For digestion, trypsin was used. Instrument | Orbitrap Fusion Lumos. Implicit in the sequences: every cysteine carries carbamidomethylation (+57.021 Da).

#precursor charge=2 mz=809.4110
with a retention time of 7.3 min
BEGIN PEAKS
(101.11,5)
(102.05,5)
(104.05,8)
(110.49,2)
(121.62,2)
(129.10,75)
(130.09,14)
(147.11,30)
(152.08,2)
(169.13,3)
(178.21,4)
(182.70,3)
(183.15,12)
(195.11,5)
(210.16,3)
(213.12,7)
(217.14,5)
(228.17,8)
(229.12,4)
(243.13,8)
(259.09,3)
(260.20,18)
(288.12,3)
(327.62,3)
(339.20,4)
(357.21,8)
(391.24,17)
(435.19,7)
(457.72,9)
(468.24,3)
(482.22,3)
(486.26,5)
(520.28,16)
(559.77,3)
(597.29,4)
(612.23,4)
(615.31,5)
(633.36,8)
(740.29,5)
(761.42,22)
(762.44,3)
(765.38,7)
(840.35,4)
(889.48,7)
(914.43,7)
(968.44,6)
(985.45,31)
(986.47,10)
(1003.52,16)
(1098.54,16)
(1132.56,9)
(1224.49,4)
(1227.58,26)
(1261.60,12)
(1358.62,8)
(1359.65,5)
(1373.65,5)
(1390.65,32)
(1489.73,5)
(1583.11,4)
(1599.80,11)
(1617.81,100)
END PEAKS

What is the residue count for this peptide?
14 residues in total.

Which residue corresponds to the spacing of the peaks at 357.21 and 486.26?
gap=129.05; residue=glutamate (E); residue mass=129.04

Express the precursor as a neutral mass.
Evaluating 2 × (m/z − 1.00728) gives 1616.807 Da.

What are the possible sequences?
* KVEEENQGALEMIK	99%

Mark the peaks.
y1	147.11
y2	260.20
y3	391.24
y4	520.28
y5	633.36
y7	761.42
y8	889.48
y9	1003.52
y10	1132.56
y11	1261.60
y12	1390.65
y13	1489.73
b2	228.17
b3	357.21
b4	486.26
b8	914.43
b8(2+)	457.72
b9	985.45
b10	1098.54
b11	1227.58
b12	1358.62
y1-H2O	129.10
y1-NH3	130.09
b2-H2O	210.16
b3-H2O	339.20
b4-H2O	468.24
b5-H2O	597.29
b9-NH3	968.44
a1	101.11
precursor	1617.81
internal VE	229.12
internal LE	243.13
internal EE	259.09
imm E	102.05
imm M	104.05

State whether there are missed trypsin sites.
Yes; the enzyme missed 1, after K1.

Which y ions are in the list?
y1, y2, y3, y4, y5, y7, y8, y9, y10, y11, y12 and y13.

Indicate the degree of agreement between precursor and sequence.
theoretical_mz=809.4113; error=-0.3 ppm.